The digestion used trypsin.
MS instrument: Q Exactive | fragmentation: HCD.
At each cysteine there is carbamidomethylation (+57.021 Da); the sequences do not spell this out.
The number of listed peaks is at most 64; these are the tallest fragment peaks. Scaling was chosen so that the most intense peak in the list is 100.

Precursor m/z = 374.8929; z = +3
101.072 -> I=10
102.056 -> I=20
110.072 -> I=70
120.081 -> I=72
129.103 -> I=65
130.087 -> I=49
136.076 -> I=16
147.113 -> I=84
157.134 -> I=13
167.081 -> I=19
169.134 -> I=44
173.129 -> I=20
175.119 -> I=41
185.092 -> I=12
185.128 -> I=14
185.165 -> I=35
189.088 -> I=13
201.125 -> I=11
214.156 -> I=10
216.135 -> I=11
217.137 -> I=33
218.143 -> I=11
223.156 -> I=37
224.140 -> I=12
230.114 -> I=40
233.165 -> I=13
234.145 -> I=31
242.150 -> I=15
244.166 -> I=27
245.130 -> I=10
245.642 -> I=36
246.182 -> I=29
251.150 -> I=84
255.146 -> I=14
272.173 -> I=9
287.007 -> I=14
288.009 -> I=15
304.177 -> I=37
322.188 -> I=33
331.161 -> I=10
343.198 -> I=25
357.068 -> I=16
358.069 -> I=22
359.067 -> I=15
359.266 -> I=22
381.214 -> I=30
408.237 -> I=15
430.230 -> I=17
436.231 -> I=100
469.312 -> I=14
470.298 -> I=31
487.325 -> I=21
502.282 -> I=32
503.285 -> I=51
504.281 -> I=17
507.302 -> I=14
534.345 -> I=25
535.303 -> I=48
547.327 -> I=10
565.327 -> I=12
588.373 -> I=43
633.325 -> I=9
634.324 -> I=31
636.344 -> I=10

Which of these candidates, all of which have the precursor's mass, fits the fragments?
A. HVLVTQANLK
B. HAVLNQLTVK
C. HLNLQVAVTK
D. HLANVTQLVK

D, i.e. HLANVTQLVK.

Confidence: very high
Ion assignments: 436.231 (b4), 147.113 (y1), 251.150 (b2), 110.072 (immonium H), 129.103 (y1-H2O), 130.087 (y1-NH3), 535.303 (b5), 588.373 (y5), 230.114 (TQ internal), 304.177 (b3-H2O), 223.156 (a2), 322.188 (b3), 470.298 (y4-NH3), 246.182 (y2), 244.166 (y4²⁺), 343.198 (TQL internal), 359.266 (y3), 487.325 (y4), 173.129 (VT-CO internal), 408.237 (a4), 242.150 (QL internal), 185.128 (LA internal), 507.302 (a5), 469.312 (y4-H2O), 157.134 (LA-CO internal), 201.125 (VT internal), 636.344 (b6), 214.156 (QL-CO internal), 101.072 (immonium Q)